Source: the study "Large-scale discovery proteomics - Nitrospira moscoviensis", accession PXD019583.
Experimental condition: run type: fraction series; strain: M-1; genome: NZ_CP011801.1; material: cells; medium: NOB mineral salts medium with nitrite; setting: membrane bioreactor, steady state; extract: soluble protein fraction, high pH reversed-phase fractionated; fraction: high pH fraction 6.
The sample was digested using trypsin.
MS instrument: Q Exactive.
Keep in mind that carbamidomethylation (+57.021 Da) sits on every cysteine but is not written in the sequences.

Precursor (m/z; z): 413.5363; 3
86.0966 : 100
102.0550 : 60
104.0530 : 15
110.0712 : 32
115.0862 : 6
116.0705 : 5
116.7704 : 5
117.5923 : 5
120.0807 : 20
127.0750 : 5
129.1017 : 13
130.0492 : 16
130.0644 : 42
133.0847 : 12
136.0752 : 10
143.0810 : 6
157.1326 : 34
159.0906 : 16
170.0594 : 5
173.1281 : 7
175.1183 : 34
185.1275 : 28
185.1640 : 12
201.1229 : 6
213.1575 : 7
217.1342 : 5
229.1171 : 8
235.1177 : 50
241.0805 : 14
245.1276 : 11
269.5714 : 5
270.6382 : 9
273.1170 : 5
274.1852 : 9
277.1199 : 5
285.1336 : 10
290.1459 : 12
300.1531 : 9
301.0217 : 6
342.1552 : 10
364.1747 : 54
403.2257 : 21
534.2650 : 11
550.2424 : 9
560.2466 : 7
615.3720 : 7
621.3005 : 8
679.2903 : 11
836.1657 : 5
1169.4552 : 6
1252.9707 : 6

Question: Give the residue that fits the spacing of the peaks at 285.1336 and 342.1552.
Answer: Taking the difference yields 57.0216, in agreement with glycine (G), residue mass 57.0215.

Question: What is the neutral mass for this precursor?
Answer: 1237.587 Da, the result of (m/z minus 1.00728) times 3.

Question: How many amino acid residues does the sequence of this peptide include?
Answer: Peptide length = 10 residues.

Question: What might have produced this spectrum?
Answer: FHGYLSMLDR
Chance of being right: 0.99

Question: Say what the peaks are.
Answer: y1 +R 175.1183 | y2 +D 290.1459 | y3 +L 403.2257 | y4 +M 534.2650 | y5 +S 621.3005 | b2 +FH 285.1336 | b3 +G 342.1552 | y2-NH3 273.1170 | immonium L/I 86.0966 | immonium M 104.0530 | immonium H 110.0712 | immonium F 120.0807 | immonium Y 136.0752

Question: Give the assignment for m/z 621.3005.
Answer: Ion: y5. m/z: 621.3005. Corresponds to the last 5 residues (SMLDR), charge 1+.

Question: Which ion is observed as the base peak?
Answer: The peak at m/z 86.0966 is the ion immonium L/I, which here means the immonium ion of leucine or isoleucine.

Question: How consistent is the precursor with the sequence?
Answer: Taking 413.5377 as the calculated m/z, the error equals -3.5 ppm.

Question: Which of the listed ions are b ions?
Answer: b2 and b3.